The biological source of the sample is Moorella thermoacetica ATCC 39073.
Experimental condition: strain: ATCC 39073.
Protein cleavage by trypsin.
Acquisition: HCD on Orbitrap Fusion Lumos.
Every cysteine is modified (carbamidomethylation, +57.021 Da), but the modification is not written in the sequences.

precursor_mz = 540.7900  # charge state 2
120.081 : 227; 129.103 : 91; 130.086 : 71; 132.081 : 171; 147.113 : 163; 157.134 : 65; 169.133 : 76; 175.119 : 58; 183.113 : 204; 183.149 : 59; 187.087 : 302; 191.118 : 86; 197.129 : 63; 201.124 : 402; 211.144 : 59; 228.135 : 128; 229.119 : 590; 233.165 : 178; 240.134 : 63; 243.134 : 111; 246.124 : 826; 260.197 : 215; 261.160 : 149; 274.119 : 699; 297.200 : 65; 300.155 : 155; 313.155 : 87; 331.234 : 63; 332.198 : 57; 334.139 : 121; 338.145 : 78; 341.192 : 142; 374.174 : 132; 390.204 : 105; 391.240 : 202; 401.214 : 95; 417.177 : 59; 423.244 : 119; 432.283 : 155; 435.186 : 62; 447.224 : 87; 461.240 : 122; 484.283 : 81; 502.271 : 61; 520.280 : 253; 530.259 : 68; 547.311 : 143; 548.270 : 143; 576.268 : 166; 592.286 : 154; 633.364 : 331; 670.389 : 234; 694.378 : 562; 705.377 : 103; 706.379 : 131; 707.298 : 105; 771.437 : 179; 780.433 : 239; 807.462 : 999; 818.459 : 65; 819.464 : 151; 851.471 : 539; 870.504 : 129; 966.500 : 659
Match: SWLFDTALK [99%]
Molecular formula: C52H77N11O14 | Error: +0.3 ppm | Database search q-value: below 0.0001 | Observed mass: 1079.565 Da
Assignments:
- 807.462: y7
- 246.124: a2
- 274.119: b2
- 694.378: y6
- 120.081: Imm-F
- 260.197: y2
- 147.113: y1
- 432.283: y4
- 547.311: y5
- 129.103: y1-H2O
- 130.086: y1-NH3
- 331.234: y3
- 435.186: FDTA internal
Apparently also in the isolation window: IDAFLEMIK/2 at m/z 540.29, with b2 229.119, b3 300.155, y3 391.240, b4 447.224, y4 520.280, y5 633.364, y6 780.433, y7 851.471, y8 966.500